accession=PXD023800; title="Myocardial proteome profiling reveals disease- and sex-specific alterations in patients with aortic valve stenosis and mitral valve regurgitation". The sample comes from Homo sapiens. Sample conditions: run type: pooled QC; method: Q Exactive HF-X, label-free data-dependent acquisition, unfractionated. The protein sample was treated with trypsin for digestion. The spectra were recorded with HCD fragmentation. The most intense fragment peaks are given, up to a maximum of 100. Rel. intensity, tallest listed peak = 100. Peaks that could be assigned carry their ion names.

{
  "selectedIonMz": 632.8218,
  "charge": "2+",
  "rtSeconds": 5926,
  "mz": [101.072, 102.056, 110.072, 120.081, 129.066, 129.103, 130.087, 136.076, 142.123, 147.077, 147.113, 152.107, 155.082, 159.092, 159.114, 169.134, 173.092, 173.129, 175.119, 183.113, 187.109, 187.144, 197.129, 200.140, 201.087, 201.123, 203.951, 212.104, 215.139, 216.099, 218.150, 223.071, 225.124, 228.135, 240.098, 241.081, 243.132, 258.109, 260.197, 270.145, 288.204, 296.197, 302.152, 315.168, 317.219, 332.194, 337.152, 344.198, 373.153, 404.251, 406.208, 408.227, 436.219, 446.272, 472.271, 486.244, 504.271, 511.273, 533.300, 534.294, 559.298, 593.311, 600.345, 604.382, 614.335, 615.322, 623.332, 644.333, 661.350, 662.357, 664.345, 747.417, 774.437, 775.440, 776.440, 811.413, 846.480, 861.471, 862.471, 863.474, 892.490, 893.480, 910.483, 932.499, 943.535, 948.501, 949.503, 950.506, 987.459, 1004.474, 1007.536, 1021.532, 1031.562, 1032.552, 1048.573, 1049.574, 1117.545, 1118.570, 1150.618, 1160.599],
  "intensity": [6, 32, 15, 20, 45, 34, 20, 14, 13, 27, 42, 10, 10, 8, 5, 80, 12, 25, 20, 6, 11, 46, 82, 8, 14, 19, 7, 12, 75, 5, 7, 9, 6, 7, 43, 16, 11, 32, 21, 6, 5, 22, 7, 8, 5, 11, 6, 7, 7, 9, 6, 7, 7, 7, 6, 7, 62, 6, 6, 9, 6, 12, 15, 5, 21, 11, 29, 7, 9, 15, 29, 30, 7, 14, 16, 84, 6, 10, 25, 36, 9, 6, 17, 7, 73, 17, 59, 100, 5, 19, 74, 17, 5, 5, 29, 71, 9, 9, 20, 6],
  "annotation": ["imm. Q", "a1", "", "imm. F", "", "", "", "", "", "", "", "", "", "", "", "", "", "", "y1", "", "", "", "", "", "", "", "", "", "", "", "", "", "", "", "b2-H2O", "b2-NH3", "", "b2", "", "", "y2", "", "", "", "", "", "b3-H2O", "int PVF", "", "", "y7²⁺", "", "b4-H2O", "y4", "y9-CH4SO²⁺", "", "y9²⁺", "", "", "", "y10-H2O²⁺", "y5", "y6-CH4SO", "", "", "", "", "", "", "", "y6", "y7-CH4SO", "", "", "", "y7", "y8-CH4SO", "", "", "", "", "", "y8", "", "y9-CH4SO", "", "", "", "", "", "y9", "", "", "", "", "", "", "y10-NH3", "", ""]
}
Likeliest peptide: EQPVFAM(ox)TGLR
Certainty: 99%
Formula: C55H89N15O17S; Calculated monoisotopic mass: 1263.6282 Da; Explained intensity: 31%; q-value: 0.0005; Order taken from the database: E1-Q2, T8-G9
Apparently also in the isolation window: LTVSSLQESGLK/2 at m/z 631.35, with y1 147.113, b2 215.139, y2 260.197, y3 317.219, y4 404.251, y6 661.350, y7 774.437, y8 861.471, y9 948.501